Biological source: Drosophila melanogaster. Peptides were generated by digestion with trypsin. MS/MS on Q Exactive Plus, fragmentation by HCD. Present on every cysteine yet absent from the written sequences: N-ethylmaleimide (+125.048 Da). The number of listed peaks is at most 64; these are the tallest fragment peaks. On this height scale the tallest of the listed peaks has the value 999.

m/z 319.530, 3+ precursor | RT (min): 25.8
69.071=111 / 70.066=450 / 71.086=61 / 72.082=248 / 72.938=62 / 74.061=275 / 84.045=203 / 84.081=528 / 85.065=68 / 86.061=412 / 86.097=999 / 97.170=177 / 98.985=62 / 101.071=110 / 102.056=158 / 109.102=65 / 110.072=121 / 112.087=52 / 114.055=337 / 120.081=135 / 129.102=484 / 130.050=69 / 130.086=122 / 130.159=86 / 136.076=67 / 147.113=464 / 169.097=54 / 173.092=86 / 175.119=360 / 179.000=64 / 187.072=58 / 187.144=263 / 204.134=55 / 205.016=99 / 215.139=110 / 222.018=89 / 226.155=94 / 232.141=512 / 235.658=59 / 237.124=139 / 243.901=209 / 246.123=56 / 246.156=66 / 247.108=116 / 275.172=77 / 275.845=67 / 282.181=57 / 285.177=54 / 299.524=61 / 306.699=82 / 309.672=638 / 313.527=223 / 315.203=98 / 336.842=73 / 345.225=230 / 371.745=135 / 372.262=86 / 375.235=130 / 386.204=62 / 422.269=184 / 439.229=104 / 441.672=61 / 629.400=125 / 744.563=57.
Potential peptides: {"[Acetyl]-ATLEKPKK": 0.95}
Modified residues: acetylation on the N-terminus | Elemental formula: C43H77N11O13 | Explained intensity: 48% | Cleavages seen: 5 of 7 | Source protein: Ectopic P granules protein 5 homolog (Epg5, Q9VE34) | Residues: 2-9 | Species: Drosophila melanogaster | Measured neutral mass: 955.568 Da | Stretches of unproven order: E4-K5, P6-K7
Ion assignments: 86.10 is immonium L/I; 84.08 is immonium K-NH3; 129.10 is y1-H2O; 147.11 is y1; 70.07 is immonium P; 86.06 is a1; 114.06 is b1; 74.06 is y1++; 313.53 is precursor-H2O+++; 84.05 is immonium E-H2O; 422.27 is y7++; 102.06 is immonium E; 371.75 is y6++; 629.40 is y5; 130.09 is y1-NH3; 315.20 is y5++; 372.26 is y3